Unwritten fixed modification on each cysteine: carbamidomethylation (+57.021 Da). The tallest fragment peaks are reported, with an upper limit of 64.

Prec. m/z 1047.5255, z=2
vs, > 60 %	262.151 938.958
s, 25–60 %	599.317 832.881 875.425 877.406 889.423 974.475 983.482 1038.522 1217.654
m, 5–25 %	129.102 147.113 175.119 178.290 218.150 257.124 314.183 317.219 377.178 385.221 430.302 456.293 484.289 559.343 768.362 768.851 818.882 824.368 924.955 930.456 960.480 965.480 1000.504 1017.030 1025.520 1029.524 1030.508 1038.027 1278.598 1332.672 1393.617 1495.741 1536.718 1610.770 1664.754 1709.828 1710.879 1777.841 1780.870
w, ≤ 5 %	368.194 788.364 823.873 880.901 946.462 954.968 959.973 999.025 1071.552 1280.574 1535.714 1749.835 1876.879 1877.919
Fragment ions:
y1 147.113
y2 218.150
y3 317.219
y4 430.302
y5 559.343
y11 1217.654
y12 1332.672
y13 1495.741
y14 1610.770
y15 1709.828
y16 1780.870
y17^2 954.968
y18^2 983.482
b3 314.183
b4 385.221
b5 484.289
b6 599.317
b8 877.406
b12 1278.598
b14 1535.714
b14^2 768.362
b15 1664.754
b15^2 832.881
b16 1777.841
b16^2 889.423
b17^2 938.958
b18^2 974.475
y1-H2O 129.102
y17-NH3^2 946.462
b4-NH3 368.194
b15-H2O^2 823.873
b15-NH3^2 824.368
b16-NH3^2 880.901
b18-H2O^2 965.480
a5 456.293
a16 1749.835
p-H2O^2 1038.522
internal GQA 257.124
b14 isotope 1536.718
Match: KGQAVDYDGSRTQEEIVAK
Estimated probability: 0.99
Molecular formula: C88H144N26O33; Theoretical neutral mass: 2093.0389 Da; Precursor mass error: -1.2 ppm; Share of listed intensity explained: 70%; Cleavages seen: 14 of 18; Stretches of unproven order: G9-T12, Q13-E14

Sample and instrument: Material from Mus musculus was analysed. Sample conditions: material: chromatoid body from testis; genotype: control (Smg6 floxed, Ngn3-Cre negative); extract: DDX4 immunoprecipitation (chromatoid body isolation). The proteins were cleaved with trypsin. Acquisition details: instrument LTQ Orbitrap Elite, fragmentation HCD.